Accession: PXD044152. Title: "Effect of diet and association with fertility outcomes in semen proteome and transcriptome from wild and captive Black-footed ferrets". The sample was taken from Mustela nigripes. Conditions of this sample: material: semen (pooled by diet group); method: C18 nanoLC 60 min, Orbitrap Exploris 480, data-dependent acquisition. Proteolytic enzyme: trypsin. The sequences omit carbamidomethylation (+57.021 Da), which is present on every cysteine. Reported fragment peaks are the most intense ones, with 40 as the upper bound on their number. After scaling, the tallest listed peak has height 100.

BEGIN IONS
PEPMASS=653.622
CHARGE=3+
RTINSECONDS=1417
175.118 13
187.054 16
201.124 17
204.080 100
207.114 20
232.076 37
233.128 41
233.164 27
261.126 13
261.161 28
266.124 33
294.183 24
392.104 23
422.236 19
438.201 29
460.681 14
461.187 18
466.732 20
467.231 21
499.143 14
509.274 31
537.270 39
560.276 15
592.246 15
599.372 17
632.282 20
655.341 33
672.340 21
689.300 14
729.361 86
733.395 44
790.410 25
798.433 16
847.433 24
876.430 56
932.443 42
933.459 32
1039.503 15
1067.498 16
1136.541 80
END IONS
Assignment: CACSSKEPYFGYSGAFK (0.99)
Mods: only the fixed ones
Theoretical neutral mass: 1957.8339 Da
Explained intensity: 45%
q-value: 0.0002
Protein: Lactotransferrin (LTF, M3YUR9)
Observed mass: 1957.844 Da
Order not fixed by the main ion series: C1-A2, S4-E7, S13-A15, F16-K17
Labelled peaks: a2 = 204.080 | b2 = 232.076 | internal-PY-CO = 233.128 | internal-PY = 261.126 | y2 = 294.183 | b3 = 392.104 | y5 = 509.274 | y6 = 672.340 | y7 = 729.361 | y8 = 876.430 | y9 = 1039.503 | y10 = 1136.541